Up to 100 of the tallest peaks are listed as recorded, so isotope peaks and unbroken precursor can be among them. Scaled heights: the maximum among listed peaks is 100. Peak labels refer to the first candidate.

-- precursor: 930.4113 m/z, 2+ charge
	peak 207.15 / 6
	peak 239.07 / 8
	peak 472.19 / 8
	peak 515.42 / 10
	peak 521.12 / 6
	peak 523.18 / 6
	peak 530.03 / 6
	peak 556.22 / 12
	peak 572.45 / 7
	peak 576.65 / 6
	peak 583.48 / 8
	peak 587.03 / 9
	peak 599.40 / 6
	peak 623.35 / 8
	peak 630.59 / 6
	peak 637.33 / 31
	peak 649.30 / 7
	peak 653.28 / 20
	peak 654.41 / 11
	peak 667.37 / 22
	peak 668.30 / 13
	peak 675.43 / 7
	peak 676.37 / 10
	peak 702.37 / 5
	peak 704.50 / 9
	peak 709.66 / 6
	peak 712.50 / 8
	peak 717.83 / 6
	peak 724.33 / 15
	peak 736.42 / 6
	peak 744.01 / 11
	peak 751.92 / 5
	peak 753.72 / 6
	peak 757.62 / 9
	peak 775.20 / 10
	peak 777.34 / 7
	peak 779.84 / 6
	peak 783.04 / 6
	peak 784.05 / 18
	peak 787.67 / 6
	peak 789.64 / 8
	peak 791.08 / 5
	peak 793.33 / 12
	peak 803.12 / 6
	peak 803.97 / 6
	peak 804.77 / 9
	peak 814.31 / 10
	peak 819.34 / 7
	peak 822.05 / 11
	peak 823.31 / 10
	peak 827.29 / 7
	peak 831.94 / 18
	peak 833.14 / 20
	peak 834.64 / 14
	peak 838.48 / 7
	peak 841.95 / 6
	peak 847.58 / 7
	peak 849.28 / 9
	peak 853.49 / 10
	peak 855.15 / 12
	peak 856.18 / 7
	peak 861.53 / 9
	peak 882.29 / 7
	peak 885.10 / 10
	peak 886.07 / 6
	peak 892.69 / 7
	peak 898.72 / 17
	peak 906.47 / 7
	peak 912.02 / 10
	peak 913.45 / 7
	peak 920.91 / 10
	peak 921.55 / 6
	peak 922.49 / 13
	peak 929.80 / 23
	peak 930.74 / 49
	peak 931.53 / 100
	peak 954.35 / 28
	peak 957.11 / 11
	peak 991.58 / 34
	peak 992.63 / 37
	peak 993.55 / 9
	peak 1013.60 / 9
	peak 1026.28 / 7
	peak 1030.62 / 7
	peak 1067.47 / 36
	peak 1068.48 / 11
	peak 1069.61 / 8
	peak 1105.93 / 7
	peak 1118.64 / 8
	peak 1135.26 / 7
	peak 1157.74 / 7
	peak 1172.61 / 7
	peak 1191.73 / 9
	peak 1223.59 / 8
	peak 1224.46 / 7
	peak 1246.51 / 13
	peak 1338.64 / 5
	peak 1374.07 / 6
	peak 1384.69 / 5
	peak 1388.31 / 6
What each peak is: 1067.47 [y9]; 637.33 [b6]; 954.35 [y8]; 653.28 [y5]; 724.33 [y6]; 793.33 [b8]; 1068.48 [y9 isotope]; 654.41 [y5 isotope]; 853.49 [y7]; 1223.59 [y11]; 1224.46 [y11 isotope]; 906.47 [b9]; 921.55 [precursor-H2O 2+]; 207.15 [a2]
Best match: AYASEDGVLTEAMMDTR
Match confidence: 99%
Modifications: none
Formula: C76H122N20O30S2
Monoisotopic mass: 1858.8077 Da
Share of listed intensity explained: 18%
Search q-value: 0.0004
Taxon: Homo sapiens
Measured neutral mass: 1858.808 Da
Specificity: one end was not made by the enzyme
Residues whose order the peaks leave open: A1-D6, G7-V8, M13-R17

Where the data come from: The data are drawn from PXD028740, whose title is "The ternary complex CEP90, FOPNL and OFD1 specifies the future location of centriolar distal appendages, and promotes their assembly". The sample originates from Homo sapiens. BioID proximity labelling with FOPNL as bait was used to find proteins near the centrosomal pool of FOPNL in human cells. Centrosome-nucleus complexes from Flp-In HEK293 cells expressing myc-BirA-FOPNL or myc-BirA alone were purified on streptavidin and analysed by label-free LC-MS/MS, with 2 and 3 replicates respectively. Sample conditions: strain: HEK293 Flp-In T-REx; material: centrosome-nucleus complexes; extract: streptavidin pull-down (BioID). Proteolysis was carried out with trypsin. For these measurements the instrument was Orbitrap Fusion and fragmentation was done by CID. Fragment masses are of low resolution, good to about 0.5 m/z.